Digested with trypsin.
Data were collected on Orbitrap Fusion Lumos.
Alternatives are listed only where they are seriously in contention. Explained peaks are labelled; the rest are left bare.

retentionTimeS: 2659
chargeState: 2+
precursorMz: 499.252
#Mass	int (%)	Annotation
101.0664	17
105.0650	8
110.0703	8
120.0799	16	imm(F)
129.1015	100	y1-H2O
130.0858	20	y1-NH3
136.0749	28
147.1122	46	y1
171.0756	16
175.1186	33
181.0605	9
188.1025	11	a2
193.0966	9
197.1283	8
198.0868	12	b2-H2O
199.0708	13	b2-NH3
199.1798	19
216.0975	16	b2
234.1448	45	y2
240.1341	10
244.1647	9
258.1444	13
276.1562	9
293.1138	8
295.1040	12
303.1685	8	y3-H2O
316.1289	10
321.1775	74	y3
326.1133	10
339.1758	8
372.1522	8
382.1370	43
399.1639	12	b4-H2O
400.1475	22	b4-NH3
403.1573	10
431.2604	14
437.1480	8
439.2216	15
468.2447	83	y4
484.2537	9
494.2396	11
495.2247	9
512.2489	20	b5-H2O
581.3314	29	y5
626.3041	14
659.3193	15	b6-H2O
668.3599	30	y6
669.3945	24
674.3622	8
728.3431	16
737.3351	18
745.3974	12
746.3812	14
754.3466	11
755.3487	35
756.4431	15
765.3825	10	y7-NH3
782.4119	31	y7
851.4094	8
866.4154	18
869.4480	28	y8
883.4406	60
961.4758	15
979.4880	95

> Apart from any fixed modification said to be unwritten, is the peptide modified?
No reportable modification.

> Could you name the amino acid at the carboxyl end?
Residue: lysine (K).

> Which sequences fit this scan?
QSNSLFSSK
Certainty: very strong, 99%
Close rivals: none found

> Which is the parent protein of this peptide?
Cystatin domain-containing protein (g.30725, A0A1B6GWI6, Cuerna arida), residues 489 to 497.